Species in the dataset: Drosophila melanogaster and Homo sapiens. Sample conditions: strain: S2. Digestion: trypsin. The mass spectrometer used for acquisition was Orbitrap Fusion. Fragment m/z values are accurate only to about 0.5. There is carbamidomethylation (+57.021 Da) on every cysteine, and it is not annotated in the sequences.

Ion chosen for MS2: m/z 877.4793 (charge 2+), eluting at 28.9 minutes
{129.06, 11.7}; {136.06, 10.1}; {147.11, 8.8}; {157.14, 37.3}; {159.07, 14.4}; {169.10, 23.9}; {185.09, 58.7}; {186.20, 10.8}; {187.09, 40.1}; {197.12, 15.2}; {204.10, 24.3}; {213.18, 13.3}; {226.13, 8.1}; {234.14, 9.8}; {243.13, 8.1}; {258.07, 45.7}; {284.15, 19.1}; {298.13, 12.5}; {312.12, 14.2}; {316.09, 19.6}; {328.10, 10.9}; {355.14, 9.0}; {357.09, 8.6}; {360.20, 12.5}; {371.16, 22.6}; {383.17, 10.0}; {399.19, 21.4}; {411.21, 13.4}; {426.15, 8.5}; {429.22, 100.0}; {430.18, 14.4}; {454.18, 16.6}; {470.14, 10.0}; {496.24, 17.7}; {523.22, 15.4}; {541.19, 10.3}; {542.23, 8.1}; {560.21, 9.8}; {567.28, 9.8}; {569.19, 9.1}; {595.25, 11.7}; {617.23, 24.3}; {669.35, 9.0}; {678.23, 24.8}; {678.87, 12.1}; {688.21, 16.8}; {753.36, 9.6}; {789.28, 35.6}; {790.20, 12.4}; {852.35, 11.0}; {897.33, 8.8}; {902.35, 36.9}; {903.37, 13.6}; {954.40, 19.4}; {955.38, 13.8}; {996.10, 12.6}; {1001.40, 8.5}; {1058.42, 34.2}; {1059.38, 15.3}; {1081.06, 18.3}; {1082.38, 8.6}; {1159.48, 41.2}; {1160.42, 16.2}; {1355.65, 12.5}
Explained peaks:
147.11 → y1
204.10 → y2
429.22 → y4
560.21 → y5
617.23 → y6
688.21 → y7
789.28 → y8
902.35 → y9
1001.40 → y10
1058.42 → y11
1159.48 → y12
1355.65 → y14
185.09 → b2
284.15 → b3
399.19 → b4
496.24 → b5
595.25 → b6
753.36 → b8
852.35 → b9
129.06 → y1-H2O
187.09 → y2-NH3
411.21 → y4-H2O
157.14 → a2
371.16 → a4
567.28 → a6
678.23 → b7-H2O or y14 2+
430.18 → y4 isotope
790.20 → y8 isotope
903.37 → y9 isotope
1059.38 → y11 isotope
1160.42 → y12 isotope
Potential peptides:
1. ALVDPVTGVITAGMPQGK: 99%
Modified residues: none; Theoretical neutral mass: 1752.9444 Da; Precursor mass error: -0.2 ppm; Matched intensity: 63%; Cleavages seen: 15 of 17; Residues whose order the peaks leave open: A1-L2, P15-Q16